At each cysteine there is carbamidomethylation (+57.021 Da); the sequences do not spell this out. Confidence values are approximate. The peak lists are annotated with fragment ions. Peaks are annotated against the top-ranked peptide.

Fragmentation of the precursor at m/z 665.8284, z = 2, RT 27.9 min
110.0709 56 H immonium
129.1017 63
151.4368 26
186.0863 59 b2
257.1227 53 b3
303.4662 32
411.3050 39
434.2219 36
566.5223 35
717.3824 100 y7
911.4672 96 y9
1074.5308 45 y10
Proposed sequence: ANAYGHGSVEVAR - 0.90
Mods: none; Chemical formula: C56H87N19O19; Error: -0.2 ppm; Bond coverage: 4 of 12; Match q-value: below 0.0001; Precursor neutral mass: 1329.642 Da; Order not fixed by the main ion series: A1-N2, G5-H6, G7-R13

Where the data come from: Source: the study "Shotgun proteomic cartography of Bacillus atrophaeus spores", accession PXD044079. Derived from Bacillus atrophaeus ATCC 9372. Conditions of this sample: strain: ATCC 9372; material: spores; extract: SDS-PAGE single band, trypsin digest. Protein cleavage by trypsin. Spectra were acquired on Q Exactive HF.